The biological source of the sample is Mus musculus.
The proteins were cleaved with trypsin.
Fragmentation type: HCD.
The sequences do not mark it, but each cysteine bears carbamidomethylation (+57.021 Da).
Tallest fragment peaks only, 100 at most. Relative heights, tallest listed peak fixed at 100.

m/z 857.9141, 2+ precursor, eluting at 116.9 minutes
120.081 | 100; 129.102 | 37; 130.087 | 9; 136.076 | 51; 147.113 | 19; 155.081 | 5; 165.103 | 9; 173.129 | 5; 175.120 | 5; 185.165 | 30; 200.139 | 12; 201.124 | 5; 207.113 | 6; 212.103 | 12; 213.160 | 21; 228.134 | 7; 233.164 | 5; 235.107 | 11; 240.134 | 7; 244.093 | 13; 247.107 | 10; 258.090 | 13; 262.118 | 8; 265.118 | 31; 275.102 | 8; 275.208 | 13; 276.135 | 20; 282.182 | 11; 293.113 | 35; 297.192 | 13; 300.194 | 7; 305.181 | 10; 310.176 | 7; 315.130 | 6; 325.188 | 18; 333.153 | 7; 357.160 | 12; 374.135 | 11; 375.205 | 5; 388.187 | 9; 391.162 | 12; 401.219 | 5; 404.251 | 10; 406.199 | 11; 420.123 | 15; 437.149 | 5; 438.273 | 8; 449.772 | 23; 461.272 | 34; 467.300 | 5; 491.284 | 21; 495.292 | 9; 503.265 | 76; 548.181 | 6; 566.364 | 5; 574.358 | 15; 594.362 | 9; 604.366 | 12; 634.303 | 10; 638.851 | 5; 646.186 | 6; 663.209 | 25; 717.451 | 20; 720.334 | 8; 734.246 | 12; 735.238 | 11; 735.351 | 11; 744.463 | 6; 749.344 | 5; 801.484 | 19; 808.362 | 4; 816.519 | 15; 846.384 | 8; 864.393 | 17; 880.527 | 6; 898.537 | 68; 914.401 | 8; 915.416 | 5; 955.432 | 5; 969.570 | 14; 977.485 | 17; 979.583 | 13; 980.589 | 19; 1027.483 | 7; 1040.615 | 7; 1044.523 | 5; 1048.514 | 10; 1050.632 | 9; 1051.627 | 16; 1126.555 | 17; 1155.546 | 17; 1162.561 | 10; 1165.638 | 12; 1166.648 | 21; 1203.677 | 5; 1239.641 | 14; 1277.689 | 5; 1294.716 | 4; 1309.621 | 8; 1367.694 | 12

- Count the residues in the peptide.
  14 residues long.

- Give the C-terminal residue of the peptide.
  Lysine, i.e. K.

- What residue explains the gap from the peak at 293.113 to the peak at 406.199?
  A residue mass of 113.084, that of leucine or isoleucine (L/I), matches the observed gap of 113.086.

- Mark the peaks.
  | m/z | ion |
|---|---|
| 147.113 | y1 |
| 503.265 | y4 |
| 634.303 | y5 |
| 735.351 | y6 |
| 864.393 | y7 |
| 977.485 | y8 |
| 1048.514 | y9 |
| 1162.561 | y10 |
| 293.113 | b2 |
| 406.199 | b3 |
| 1309.621 | b11 |
| 129.102 | y1-H2O |
| 130.087 | y1-NH3 |
| 846.384 | y7-H2O |
| 275.102 | b2-H2O |
| 388.187 | b3-H2O |
| 720.334 | b6-H2O |
| 265.118 | a2 |
| 333.153 | internal FNA |
| 357.160 | internal PCV |
| 375.205 | internal LFN |
| 120.081 | immonium F |
| 136.076 | immonium Y |

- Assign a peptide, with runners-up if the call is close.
  EYLFNAIETMPCVK
Probability: 99%

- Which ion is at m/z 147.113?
  m/z 147.113 is due to y1, that is, the last residue (K), charge 1+.

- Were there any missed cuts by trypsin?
  None present.

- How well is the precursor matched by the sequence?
  Referenced to the computed m/z of 857.9126, the error is +1.8 ppm.

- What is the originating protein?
  Ribonucleoside-diphosphate reductase subunit M2 (Rrm2, P11157), residues 192 to 205.